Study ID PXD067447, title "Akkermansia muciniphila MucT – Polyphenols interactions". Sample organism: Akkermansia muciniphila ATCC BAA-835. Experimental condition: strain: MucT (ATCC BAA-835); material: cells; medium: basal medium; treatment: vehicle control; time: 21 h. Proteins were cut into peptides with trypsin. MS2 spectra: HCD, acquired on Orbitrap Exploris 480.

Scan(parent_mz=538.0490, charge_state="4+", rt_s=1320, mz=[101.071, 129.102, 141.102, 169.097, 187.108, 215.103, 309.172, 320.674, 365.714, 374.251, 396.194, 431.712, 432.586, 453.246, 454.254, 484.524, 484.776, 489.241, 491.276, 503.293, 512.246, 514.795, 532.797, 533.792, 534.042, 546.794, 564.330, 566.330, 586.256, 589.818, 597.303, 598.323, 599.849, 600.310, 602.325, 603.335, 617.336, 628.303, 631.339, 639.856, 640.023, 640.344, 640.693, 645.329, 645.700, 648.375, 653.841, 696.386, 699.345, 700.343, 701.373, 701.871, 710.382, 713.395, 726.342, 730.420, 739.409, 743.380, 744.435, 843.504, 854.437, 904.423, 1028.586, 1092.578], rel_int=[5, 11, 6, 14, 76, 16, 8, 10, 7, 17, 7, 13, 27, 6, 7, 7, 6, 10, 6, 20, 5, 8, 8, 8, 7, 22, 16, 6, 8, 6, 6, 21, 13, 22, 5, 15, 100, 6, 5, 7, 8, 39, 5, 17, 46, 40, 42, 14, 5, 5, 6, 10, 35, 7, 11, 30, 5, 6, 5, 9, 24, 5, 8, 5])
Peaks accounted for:
y3+: 374.251
y4+: 503.293
y5+: 617.336
y5++: 309.172
y6+: 730.420
y6++: 365.714
y7+: 843.504
y9+: 1028.586
y9++: 514.795
y10++: 564.330
y11++: 599.849
y12++: 648.375
y12+++: 432.586
y17+++: 645.700
y17++++: 484.524
b2+: 215.103
b5+: 597.303
b6+: 726.342
b7+: 854.437
b12++: 653.841
b13++: 710.382
y1-H2O+: 129.102
y5-NH3+: 600.310
y6-NH3+: 713.395
y12-NH3++: 639.856
b12-NH3++: 645.329
b13-H2O++: 701.373
b13-NH3++: 701.871
a2+: 187.108
prec-NH3++++: 533.792
PA-CO internal: 141.102
PA internal: 169.097
PAVGQ internal: 453.246
PREE internal: 512.246
PAVGQL internal: 566.330
PREEK internal: 640.344
imm Q: 101.071
y17++++ isotope: 484.776
prec-NH3++++ isotope: 534.042
Peptide: DVPREEKPAVGQLLNEARK (confidence 99%)
Formula: C92H157N29O30
Theoretical neutral mass: 2148.1651 Da
Share of listed intensity explained: 78%
Cleavages seen: 12 of 18
Species: Akkermansia muciniphila
Observed mass: 2148.167 Da
Stretches of unproven order: D1-V2, P3-E5, G11-Q12, A17-K19